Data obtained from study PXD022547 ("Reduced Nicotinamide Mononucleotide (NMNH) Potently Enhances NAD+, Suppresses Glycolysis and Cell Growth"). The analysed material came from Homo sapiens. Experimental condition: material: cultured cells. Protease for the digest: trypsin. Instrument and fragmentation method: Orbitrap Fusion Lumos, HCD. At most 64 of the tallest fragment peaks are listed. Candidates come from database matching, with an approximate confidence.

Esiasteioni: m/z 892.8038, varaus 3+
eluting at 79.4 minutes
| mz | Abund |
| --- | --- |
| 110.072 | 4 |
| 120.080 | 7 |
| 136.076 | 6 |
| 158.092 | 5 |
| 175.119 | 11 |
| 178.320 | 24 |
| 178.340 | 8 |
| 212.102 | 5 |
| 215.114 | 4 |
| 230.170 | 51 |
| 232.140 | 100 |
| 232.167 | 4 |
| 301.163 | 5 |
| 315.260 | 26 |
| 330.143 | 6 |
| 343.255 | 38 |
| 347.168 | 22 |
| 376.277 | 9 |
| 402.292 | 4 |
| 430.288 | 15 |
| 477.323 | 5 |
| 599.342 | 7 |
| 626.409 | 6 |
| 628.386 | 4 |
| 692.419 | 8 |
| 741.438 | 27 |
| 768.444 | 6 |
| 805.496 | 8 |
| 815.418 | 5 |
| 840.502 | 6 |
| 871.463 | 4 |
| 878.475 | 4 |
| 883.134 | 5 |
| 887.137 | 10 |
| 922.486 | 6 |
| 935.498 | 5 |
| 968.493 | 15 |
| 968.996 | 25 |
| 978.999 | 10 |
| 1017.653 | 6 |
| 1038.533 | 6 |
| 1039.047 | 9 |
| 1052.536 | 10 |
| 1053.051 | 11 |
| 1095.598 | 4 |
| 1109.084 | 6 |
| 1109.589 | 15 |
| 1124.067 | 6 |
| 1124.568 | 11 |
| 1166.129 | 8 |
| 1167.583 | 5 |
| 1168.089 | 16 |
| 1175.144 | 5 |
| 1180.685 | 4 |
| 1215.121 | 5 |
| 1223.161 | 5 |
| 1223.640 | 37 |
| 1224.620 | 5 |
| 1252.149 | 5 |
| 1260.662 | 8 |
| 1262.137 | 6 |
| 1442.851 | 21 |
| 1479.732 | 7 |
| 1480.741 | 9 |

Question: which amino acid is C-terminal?
It is arginine (R).

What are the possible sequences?
(tmt)-ISPVDVNSRPSSC(cam)LTNFLLN(deam)GR - firm

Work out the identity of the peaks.
175.119 y1+ +R
232.140 y2+ +G
347.168 y3+ +N(deam)
935.498 y8+
1479.732 y13+
968.493 y17++
1124.067 y20++ +PVD
1167.583 y21++ +S
343.255 b1+ +(tmt)-I
430.288 b2+ +S
626.409 b4+ +PV
741.438 b5+ +D
840.502 b6+ +V
599.342 b9++ +NSR
871.463 b14++
978.999 b16++ +TN
1052.536 b17++ +F
1109.084 b18++ +L
158.092 y1-NH3+
215.114 y2-NH3+
330.143 y3-NH3+
315.260 a1+
402.292 a2+
887.137 parent-NH3+++
120.080 F immonium
230.170 whole tag
968.996 y17++ M+1
1124.568 y20++ M+1
1480.741 y13+ M+1

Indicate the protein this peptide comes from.
Integrator complex subunit 13 (INTS13, Q9NVM9), residues 337 to 358.